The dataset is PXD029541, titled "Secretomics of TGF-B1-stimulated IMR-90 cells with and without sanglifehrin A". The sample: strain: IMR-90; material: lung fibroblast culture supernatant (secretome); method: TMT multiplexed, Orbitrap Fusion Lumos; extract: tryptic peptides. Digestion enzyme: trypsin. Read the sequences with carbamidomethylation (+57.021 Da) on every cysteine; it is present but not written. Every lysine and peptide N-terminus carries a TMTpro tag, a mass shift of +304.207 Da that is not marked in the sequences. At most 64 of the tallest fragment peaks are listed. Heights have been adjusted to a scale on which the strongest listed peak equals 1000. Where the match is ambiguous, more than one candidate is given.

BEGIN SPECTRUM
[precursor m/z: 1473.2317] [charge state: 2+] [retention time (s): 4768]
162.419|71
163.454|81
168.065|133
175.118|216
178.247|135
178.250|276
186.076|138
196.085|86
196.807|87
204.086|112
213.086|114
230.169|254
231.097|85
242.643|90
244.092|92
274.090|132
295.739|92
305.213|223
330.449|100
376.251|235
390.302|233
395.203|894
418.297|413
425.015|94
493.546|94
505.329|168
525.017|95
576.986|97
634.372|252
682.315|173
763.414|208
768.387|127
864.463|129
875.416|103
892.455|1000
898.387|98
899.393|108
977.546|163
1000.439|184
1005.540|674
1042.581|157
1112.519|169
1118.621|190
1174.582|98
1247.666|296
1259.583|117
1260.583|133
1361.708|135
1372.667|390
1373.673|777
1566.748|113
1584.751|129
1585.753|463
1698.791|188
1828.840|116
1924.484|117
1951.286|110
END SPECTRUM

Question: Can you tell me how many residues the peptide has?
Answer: It contains 23 residues.

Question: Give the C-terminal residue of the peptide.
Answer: Arginine [R].

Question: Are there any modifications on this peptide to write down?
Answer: The answer is no.

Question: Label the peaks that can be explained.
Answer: 175.118: y1; 395.203: y3; 682.315: y6; 898.387: y8; 1112.519: y10; 1259.583: y11; 1372.667: y12; 1584.751: y14; 1698.791: y15; 418.297: b1; 505.329: b2; 634.372: b3; 763.414: b4; 892.455: b5; 1005.540: b6; 1118.621: b7; 1247.666: b8; 1361.708: b9; 1566.748: y14-H2O; 390.302: a1; 864.463: a5; 977.546: a6; 213.086: internal PD; 244.092: internal EN; 305.213: intact tag; 899.393: y8 iso1; 1260.583: y11 iso1

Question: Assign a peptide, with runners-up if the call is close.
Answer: LSEEEILENPDLFLTSEATDYGR
Confidence: firm
Other contenders: nothing close

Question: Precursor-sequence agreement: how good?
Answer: Error in ppm: -0.9 (calculated m/z 1473.2330).

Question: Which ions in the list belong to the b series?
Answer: b1, b2, b3, b4, b5, b6, b7, b8 and b9.